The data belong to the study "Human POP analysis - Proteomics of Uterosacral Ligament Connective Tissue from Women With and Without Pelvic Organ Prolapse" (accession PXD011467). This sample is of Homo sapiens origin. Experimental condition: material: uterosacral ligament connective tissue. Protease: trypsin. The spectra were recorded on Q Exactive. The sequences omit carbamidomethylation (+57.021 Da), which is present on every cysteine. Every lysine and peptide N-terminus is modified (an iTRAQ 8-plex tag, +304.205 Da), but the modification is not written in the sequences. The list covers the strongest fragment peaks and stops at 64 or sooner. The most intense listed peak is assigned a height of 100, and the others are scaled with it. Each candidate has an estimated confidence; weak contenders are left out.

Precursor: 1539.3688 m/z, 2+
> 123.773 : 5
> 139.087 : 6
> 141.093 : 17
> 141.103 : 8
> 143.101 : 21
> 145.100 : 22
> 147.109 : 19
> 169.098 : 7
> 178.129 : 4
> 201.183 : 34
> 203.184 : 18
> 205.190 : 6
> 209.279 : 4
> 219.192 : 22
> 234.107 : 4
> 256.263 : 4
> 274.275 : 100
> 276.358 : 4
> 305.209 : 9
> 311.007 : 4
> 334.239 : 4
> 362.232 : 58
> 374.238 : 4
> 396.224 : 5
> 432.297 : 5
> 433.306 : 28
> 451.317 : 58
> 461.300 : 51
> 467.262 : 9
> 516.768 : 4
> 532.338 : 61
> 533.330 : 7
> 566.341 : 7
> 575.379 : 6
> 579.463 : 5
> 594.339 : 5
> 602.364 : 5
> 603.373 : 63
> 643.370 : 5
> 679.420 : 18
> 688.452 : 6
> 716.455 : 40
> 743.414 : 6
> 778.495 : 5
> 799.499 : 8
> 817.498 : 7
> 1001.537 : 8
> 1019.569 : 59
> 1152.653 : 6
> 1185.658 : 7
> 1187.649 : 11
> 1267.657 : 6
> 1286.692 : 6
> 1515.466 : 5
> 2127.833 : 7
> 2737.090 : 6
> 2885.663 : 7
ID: GVAALTSDPAVQAIVLDTASDVLDK
ID confidence: very strong
Modifications: only the fixed ones | Theoretical neutral mass: 3076.7117 Da | Error: +3.7 ppm | Share of listed intensity explained: 57% | Bonds covered: 13 of 24 | From protein: Talin-1 (TLN1, Q9Y490) | Residues: 1137-1161 | Protein's organism: Homo sapiens | Observed mass: 3076.723 Da
Fragment ions:
  141.10 int. PA-CO
  169.10 int. PA
  305.21 intact tag
  334.24 a1
  362.23 b1
  396.22 int. PAVQ
  433.31 a2
  451.32 y1
  461.30 b2
  532.34 b3
  566.34 y2
  575.38 a4
  603.37 b4
  679.42 y3
  716.46 b5
  778.50 y4
  799.50 b6-H2O
  817.50 b6
  1001.54 b8-H2O
  1019.57 b8
  1187.65 b10
  1267.66 y9